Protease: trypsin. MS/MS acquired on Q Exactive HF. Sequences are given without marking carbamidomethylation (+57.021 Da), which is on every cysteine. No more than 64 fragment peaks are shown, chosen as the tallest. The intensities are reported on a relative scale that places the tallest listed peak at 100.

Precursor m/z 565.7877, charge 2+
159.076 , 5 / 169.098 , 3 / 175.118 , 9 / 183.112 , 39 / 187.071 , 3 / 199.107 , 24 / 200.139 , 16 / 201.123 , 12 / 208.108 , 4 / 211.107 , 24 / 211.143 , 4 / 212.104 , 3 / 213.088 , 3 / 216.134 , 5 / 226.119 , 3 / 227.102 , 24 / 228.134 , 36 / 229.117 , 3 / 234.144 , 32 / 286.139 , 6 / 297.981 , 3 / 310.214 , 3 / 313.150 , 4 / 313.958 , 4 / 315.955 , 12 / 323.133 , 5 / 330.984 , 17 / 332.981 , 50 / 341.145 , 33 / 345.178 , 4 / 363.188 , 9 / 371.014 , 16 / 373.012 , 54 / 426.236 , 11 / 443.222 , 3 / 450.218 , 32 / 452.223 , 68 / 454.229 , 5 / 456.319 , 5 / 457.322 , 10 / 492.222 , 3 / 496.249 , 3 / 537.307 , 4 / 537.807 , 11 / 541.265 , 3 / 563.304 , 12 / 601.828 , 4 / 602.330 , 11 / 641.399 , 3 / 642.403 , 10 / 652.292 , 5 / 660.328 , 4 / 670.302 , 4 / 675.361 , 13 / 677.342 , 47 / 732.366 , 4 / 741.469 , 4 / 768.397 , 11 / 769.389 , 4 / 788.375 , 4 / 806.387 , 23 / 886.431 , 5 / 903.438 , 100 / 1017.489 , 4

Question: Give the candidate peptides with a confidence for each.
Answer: INPENLSESK [99%]

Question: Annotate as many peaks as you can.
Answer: 183.11 is int LS-H2O, 199.11 is int PE-CO, 200.14 is a(2), 201.12 is int LS, 211.11 is b(2)-NH3, 212.10 is int NP, 216.13 is y(2)-H2O, 227.10 is int PE, 228.13 is b(2), 234.14 is y(2), 323.13 is int NPE-H2O, 341.15 is int NPE, 345.18 is y(3)-H2O, 363.19 is y(3), 426.24 is a(4), 443.22 is y(8)-H2O²⁺, 450.22 is y(4), 452.22 is y(8)²⁺, 454.23 is b(4), 563.30 is y(5), 670.30 is int PENLSE, 677.34 is y(6), 788.38 is y(7)-H2O, 806.39 is y(7), 903.44 is y(8), 1017.49 is y(9)